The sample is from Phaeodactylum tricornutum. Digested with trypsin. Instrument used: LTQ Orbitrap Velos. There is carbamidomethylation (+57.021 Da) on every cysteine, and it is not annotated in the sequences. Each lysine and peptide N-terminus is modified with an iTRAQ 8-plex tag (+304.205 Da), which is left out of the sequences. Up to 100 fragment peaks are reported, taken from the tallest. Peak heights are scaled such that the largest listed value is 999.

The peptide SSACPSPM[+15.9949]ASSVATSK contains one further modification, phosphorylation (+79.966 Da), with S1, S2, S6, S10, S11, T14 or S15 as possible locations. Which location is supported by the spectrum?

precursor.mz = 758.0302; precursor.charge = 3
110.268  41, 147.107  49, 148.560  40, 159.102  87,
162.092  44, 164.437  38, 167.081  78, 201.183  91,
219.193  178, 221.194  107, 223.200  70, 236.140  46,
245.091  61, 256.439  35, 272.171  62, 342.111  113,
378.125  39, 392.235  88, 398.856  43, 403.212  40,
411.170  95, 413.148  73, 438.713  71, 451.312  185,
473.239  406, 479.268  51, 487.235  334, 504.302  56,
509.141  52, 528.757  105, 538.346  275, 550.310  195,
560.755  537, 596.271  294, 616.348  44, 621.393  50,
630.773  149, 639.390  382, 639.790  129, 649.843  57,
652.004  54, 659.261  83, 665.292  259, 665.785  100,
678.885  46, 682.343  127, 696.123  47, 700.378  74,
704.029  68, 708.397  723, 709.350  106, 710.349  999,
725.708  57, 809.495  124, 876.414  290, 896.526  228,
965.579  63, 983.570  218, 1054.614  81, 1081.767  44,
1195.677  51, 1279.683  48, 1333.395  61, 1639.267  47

When tested against b2 at 479.268, b3 at 550.310 and b4 at 710.349, the placement at S6 holds and the placement at S2 does not. Judged by y10++ at 649.843, y7 at 983.570 and y8 at 1054.614, the fit is to S6 and not to S10. The modification must be on S6, not on S1, to fit b1 at 392.235, b3 at 550.310 and b4 at 710.349. site: S6 | peptide: SSACPS[+79.9663]PM[+15.9949]ASSVATSK.

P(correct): 0.99
Peak annotations: 392.235 -> b1; 451.312 -> y1; 479.268 -> b2; 509.141 -> int(PS[+79.9663]PM[+15.9949]); 538.346 -> y2; 550.310 -> b3; 621.393 -> y3-H2O; 639.390 -> y3; 649.843 -> y10++; 682.343 -> a4; 710.349 -> b4; 809.495 -> y5; 876.414 -> b6-H3PO4; 896.526 -> y6; 983.570 -> y7; 1054.614 -> y8